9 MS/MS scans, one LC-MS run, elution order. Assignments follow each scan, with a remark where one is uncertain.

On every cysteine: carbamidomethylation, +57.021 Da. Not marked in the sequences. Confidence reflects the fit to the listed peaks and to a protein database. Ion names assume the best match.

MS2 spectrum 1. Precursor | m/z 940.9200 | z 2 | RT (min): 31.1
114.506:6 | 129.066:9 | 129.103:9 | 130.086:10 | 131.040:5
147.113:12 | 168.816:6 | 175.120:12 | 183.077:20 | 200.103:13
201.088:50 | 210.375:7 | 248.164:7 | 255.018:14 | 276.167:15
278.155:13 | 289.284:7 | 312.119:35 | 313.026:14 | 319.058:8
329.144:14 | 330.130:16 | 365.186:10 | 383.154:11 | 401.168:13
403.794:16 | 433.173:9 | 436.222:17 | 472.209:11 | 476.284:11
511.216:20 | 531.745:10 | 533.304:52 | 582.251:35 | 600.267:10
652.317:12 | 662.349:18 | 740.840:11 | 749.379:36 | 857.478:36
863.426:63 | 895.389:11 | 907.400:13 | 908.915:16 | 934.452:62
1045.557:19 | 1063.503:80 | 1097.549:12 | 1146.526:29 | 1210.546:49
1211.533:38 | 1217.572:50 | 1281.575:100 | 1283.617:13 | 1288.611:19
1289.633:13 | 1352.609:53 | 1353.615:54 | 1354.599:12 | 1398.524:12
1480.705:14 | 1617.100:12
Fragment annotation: 175.120 y1 +R, 276.167 y2 +T, 476.284 y4 +SL, 533.304 y5 +G, 662.349 y6 +E, 749.379 y7 +S, 863.426 y8 +N, 934.452 y9 +A, 1063.503 y10 +E, 1210.546 y11 +M[Oxidation], 1281.575 y12 +A, 1352.609 y13 +A, 740.840 y14^2+ +Q, 201.088 b2 +EA, 330.130 b3 +E, 401.168 b4 +A, 600.267 b6 +QA, 1217.572 y12-64, 1288.611 y13-64, 183.077 b2-18, 312.119 b3-18, 383.154 b4-18, 511.216 b5-18, 582.251 b6-18, 908.915 prec-64^2+, 200.103 AQ internal, 329.144 EAQ internal, 1353.615 y13 isotope
Putative peptide: EAEAQAAM[Oxidation]EANSEGSLTR 0.99
Modified residues: oxidation on M8 | Protein match: Complexin-1 (CPLX1, O14810) | Observed mass: 1879.825 Da

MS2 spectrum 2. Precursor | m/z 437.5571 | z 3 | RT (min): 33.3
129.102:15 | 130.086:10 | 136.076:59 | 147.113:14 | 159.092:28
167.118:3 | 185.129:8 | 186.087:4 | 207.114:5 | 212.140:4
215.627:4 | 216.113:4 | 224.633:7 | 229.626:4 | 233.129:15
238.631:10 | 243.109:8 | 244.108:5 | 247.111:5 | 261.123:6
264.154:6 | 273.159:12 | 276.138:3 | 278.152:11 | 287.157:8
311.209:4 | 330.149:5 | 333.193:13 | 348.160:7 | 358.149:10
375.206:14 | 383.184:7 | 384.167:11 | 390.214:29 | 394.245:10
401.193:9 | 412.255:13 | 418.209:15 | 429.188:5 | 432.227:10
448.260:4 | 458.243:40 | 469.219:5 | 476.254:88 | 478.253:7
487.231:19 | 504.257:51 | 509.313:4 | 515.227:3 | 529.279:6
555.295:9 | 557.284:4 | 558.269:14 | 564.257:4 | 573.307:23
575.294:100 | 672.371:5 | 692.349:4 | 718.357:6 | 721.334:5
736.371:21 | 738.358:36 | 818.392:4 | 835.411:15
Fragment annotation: 147.113 y1 +K, 333.193 y2 +W, 390.214 y3 +G, 504.257 y4 +N, 575.294 y5 +A, 738.358 y6 +Y, 835.411 y7 +P, 418.209 y7^2+, 276.138 b2 +KM[Oxidation], 375.206 b3 +V, 476.254 b4 +T, 238.631 b4^2+, 573.307 b5 +P, 287.157 b5^2+, 736.371 b6 +Y, 129.102 y1-18, 130.086 y1-17, 487.231 y4-17, 558.269 y5-17, 721.334 y6-17, 212.140 b2-64, 311.209 b3-64, 412.255 b4-64, 458.243 b4-18, 229.626 b4-18^2+, 555.295 b5-18, 278.152 b5-18^2+, 672.371 b6-64, 718.357 b6-18, 448.260 a4, 186.087 AN internal, 216.113 GW-28 internal, 233.129 PY-28 internal, 243.109 ANG internal, 244.108 GW internal, 247.111 M[Oxidation]V internal, 261.123 PY internal, 330.149 M[Oxidation]VT-18 internal, 348.160 M[Oxidation]VT internal, 358.149 NGW internal, 429.188 ANGW internal, 136.076 Imm-Y, 159.092 Imm-W
Putative peptide: KM[Oxidation]VTPYANGWK 0.99
Modified residues: oxidation on M2 | Protein match: RNA binding protein fox-1 homolog 2 (RBFOX2, O43251) | Observed mass: 1309.649 Da

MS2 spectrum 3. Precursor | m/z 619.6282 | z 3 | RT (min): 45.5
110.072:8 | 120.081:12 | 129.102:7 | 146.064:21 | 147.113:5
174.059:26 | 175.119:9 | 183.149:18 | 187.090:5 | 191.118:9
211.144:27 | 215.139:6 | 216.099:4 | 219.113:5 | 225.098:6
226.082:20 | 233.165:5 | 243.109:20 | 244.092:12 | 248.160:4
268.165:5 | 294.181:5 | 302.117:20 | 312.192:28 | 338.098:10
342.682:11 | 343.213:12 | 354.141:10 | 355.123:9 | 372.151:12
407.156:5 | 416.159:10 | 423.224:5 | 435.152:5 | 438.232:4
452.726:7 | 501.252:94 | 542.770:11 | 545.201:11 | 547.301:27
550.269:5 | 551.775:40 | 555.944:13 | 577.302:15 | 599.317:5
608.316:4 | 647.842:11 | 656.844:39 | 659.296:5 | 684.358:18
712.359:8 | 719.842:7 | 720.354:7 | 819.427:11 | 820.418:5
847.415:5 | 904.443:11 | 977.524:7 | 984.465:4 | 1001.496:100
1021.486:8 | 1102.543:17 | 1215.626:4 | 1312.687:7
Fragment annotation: 175.119 y1 +R, 343.213 y3 +PA, 547.301 y5 +GF, 684.358 y6 +H, 342.682 y6^2+, 847.415 y7 +Y, 904.443 y8 +G, 452.726 y8^2+, 1001.496 y9 +P, 501.252 y9^2+, 1102.543 y10 +T, 551.775 y10^2+, 1215.626 y11 +L, 608.316 y11^2+, 1312.687 y12 +P, 656.844 y12^2+, 174.059 b1 +[Acetyl]-M, 302.117 b2 +Q, 416.159 b3 +N, 545.201 b4 +E, 984.465 y9-17, 542.770 y10-18^2+, 599.317 y11-18^2+, 647.842 y12-18^2+, 712.359 y13-18^2+, 146.064 a1, 183.149 PL-28 internal, 211.144 PL internal, 215.139 LT internal, 216.099 NE-28 internal, 226.082 NE-18 internal, 243.109 QN internal, 244.092 NE internal, 294.181 PLT-18 internal, 312.192 PLT internal, 354.141 QNE-18 internal, 372.151 QNE internal, 659.296 PGYHGF internal, 110.072 Imm-H, 120.081 Imm-F
Putative peptide: [Acetyl]-MQNEPLTPGYHGFPAR 0.99
Modified residues: acetylation on the N-terminus | Protein match: RNA binding protein fox-1 homolog 2 (RBFOX2, O43251) | Observed mass: 1855.863 Da

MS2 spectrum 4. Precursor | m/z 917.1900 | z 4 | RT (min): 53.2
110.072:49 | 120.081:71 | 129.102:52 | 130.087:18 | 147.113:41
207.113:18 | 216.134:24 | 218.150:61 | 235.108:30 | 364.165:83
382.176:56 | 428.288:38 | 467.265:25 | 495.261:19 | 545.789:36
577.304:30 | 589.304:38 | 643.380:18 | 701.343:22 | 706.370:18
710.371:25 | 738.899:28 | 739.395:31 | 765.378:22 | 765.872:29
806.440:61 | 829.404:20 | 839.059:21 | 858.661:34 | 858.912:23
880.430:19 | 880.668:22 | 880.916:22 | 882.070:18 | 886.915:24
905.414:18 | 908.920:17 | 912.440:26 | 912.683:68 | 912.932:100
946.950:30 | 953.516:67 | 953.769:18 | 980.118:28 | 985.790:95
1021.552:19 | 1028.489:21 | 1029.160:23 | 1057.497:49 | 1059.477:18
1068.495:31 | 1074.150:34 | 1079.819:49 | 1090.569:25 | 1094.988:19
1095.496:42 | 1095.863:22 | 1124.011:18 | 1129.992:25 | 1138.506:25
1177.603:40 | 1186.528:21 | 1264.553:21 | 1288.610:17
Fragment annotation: 147.113 y1 +K, 218.150 y2 +A, 428.288 y4 +PI, 643.380 y6 +TN, 806.440 y7 +Y, 953.516 y8 +F, 1090.569 y9 +H, 545.789 y9^2+, 1177.603 y10 +S, 589.304 y10^2+, 738.899 y13^2+ +SLV, 946.950 y17^2+, 1068.495 y19^2+ +QD, 839.059 y22^3+ +NHQ, 882.070 y23^3+ +E, 985.790 y26^3+ +PVD, 1028.489 y27^3+ +K, 1057.497 y28^3+ +S, 235.108 b2 +FS, 382.176 b3 +F, 495.261 b4 +L, 701.343 b12^2+, 765.378 b13^2+ +Q, 829.404 b14^2+ +Q, 886.915 b15^2+ +D, 1094.988 b19^2+, 1138.506 b20^2+ +S, 953.769 b25^3+, 1079.819 b28^3+ +YTN, 129.102 y1-18, 130.087 y1-17, 1124.011 y20-17^2+, 364.165 b3-18, 1129.992 b20-17^2+, 1186.528 b21-17^2+, 207.113 a2, 467.265 a4, 912.440 prec-18^4+, 912.683 prec-17^4+, 216.134 SK internal, 110.072 Imm-H, 120.081 Imm-F, 739.395 y13^2+ isotope, 912.932 prec-17^4+ isotope, 1095.496 b19^2+ isotope
Putative peptide: FSFLSKPVDENHQQDGDEDSLVSHFYTNPIAK isolated at M+1 0.90
Modified residues: none | Protein match: Nuclear pore complex protein Nup98-Nup96 (NUP98, P52948) | Observed mass: 3664.731 Da (M+1 peak)

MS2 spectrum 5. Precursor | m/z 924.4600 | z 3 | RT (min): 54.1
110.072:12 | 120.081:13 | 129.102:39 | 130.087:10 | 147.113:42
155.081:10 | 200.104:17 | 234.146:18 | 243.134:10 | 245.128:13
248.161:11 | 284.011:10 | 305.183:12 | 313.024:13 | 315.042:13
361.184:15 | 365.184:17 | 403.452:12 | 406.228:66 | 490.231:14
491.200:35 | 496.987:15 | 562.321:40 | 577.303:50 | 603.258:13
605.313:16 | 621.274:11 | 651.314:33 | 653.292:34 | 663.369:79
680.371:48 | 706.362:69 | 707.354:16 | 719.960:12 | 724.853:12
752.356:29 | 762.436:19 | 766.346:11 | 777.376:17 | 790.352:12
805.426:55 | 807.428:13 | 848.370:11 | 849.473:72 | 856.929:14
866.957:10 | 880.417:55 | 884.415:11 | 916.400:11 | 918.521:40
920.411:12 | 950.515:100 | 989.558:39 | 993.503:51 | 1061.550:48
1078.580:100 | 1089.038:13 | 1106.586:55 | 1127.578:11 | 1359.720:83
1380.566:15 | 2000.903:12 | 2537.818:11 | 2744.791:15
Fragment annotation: 147.113 y1 +K, 234.146 y2 +S, 305.183 y3 +A, 406.228 y4 +T, 562.321 y6 +GV, 663.369 y7 +T, 762.436 y8 +V, 849.473 y9 +S, 950.515 y10 +T, 1078.580 y11 +Q, 490.231 b5, 621.274 b6 +M, 920.411 b9 +DAL, 129.102 y1-18, 130.087 y1-17, 1061.550 y11-17, 603.258 b6-18, 491.200 PFMD internal, 120.081 Imm-F
Putative peptide: GTSPFMDALTANGTTNIQTSVTGVTASK isolated at M+1 0.90
Modified residues: none | Protein match: Chromodomain Y-like protein (CDYL, Q9Y232) | Observed mass: 2770.358 Da (M+1 peak)

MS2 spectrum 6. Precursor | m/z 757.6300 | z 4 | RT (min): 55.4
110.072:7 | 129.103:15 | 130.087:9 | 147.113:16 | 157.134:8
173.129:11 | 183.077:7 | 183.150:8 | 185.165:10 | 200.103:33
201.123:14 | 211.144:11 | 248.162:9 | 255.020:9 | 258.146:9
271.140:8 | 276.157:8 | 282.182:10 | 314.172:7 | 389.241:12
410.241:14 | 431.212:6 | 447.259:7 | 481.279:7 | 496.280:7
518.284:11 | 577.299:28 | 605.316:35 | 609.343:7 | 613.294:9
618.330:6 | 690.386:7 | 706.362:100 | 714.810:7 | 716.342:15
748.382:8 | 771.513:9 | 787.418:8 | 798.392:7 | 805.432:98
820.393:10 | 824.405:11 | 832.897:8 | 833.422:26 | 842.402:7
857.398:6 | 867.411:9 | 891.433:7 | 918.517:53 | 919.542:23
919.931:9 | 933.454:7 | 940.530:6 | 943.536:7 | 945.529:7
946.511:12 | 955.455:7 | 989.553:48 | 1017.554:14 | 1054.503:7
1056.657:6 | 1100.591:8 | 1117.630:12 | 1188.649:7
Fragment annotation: 147.113 y1 +K, 276.157 y2 +E, 389.241 y3 +L, 518.284 y4 +E, 605.316 y5 +S, 706.362 y6 +T, 805.432 y7 +V, 918.517 y8 +L, 989.553 y9 +A, 1188.649 y11 +AQ, 129.103 y1-18, 130.087 y1-17, 258.146 y2-18, 787.418 y7-18, 1100.591 y10-17, 173.129 VT-28 internal, 183.150 PL-28 internal, 200.103 AQ internal, 201.123 VT internal, 211.144 PL internal, 271.140 AQA internal, 282.182 PLA internal, 410.241 PLAQ internal, 431.212 TSEL internal, 481.279 PLAQA internal, 110.072 Imm-H
Putative peptide: [Gln->pyro-Glu]-QVHQCIERCHVPLAQAQALVTSELEK 0.90
Modified residues: cyclisation to pyroglutamate on the N-terminus | Protein match: Protein FAM136A (FAM136A, Q96C01) | Observed mass: 3026.491 Da

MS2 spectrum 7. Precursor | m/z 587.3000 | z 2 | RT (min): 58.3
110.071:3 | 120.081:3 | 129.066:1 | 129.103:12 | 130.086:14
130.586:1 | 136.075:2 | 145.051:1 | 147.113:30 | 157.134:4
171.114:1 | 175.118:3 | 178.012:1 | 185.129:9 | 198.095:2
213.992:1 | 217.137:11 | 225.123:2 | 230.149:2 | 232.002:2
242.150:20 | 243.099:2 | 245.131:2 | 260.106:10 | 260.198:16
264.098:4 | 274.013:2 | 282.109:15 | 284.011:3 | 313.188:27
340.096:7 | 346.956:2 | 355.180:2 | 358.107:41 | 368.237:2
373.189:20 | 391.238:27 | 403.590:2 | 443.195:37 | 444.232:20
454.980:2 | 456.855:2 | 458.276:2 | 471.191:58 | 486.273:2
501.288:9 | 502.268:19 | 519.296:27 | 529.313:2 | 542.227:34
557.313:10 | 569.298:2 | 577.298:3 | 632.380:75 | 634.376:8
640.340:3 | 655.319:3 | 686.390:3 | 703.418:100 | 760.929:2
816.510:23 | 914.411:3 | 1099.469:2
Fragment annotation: 147.113 y1 +K, 260.198 y2 +I, 391.238 y3 +M, 519.296 y4 +Q, 632.380 y5 +L, 703.418 y6 +A, 816.510 y7 +L, 358.107 b3 +[Gln->pyro-Glu]-QDM, 471.191 b4 +L, 542.227 b5 +A, 655.319 b6 +L, 914.411 b8 +QM, 129.103 y1-18, 130.086 y1-17, 501.288 y4-18, 502.268 y4-17, 686.390 y6-17, 340.096 b3-18, 443.195 a4, 157.134 LA-28 internal, 185.129 LA internal, 217.137 ML-28 internal, 242.150 LQ internal, 245.131 ML internal, 260.106 QM internal, 313.188 ALQ internal, 373.189 LQM internal, 486.273 LQMI internal
Putative peptide: [Gln->pyro-Glu]-QDMLALQMIK 0.90
Modified residues: cyclisation to pyroglutamate on the N-terminus | Protein match: Phosphatidylinositol 4-phosphate 3-kinase C2 domain-containing subunit alpha (PIK3C2A, O00443) | Observed mass: 1172.585 Da

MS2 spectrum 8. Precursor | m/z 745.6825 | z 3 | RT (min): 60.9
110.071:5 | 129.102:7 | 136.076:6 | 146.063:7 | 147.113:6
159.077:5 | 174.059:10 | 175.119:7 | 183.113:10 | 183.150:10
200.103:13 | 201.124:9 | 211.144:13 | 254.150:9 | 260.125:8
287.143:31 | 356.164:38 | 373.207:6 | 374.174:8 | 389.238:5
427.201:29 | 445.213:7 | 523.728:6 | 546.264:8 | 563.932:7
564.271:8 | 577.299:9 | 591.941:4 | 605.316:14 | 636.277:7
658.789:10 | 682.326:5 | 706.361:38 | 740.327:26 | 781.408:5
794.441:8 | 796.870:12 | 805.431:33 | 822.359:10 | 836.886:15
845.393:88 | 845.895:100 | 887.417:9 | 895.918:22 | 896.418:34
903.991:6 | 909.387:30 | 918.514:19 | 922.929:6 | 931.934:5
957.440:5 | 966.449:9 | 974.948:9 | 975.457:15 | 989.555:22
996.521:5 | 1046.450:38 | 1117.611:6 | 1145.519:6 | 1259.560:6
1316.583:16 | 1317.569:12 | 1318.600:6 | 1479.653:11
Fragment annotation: 175.119 y1 +R, 636.277 y5, 822.359 y6 +W, 909.387 y7 +S, 1046.450 y8 +H, 523.728 y8^2+, 1145.519 y9 +V, 1259.560 y10 +N, 1316.583 y11 +G, 658.789 y11^2+, 1479.653 y12 +Y, 740.327 y12^2+, 796.870 y13^2+ +L, 845.393 y14^2+ +P, 895.918 y15^2+ +T, 974.948 y17^2+ +SA, 174.059 b1 +[Acetyl]-M, 287.143 b2 +L, 374.174 b3 +S, 445.213 b4 +A, 546.264 b5 +T, 922.929 b16^2+, 966.449 b17^2+ +S, 836.886 y14-17^2+, 356.164 b3-18, 427.201 b4-18, 957.440 b17-18^2+, 146.063 a1, 159.077 SA internal, 183.113 LS-18 internal, 183.150 PL-28 internal, 201.124 LS internal, 211.144 PL internal, 260.125 SAT internal, 373.207 LSAT internal, 110.071 Imm-H, 136.076 Imm-Y, 845.895 y14^2+ isotope, 896.418 y15^2+ isotope, 975.457 y17^2+ isotope
Putative peptide: [Acetyl]-MLSATPLYGNVHSWMNSER 0.99
Modified residues: acetylation on the N-terminus | Protein match: BCL-6 corepressor (BCOR, Q6W2J9) | Observed mass: 2234.026 Da

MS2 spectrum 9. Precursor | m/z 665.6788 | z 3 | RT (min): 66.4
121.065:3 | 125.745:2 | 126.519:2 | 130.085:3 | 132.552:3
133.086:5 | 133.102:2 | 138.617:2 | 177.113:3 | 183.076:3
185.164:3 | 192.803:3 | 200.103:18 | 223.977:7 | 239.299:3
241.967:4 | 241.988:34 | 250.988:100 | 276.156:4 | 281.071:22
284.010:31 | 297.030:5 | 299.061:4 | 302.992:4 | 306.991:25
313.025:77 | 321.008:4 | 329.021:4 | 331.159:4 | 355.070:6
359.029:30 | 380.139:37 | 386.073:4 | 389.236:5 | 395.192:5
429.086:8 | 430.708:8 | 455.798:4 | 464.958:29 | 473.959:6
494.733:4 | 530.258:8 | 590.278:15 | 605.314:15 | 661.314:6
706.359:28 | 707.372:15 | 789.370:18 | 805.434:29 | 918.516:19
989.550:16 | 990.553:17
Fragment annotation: 276.156 y2 +EK, 389.236 y3 +L, 605.314 y5 +SE, 706.359 y6 +T, 805.434 y7 +V, 918.516 y8 +L, 989.550 y9 +A, 130.085 y1-17, 789.370 b7-18, 395.192 b7-18^2+, 430.708 b8-18^2+, 494.733 b9-18^2+, 530.258 b10-18^2+, 990.553 y9 isotope
Putative peptide: CHVPLAQ[Deamidated]AQALVTSELEK 0.45; or CHVPLAQAQ[Deamidated]ALVTSELEK 0.40; or none of these 0.15
Same sequence; the site is what is uncertain.
Protein match: Protein FAM136A (FAM136A, Q96C01) | Observed mass: 1994.015 Da

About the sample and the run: Taxonomy: Homo sapiens. Enzymatic digestion was performed using trypsin. Ion dissociation was performed by HCD.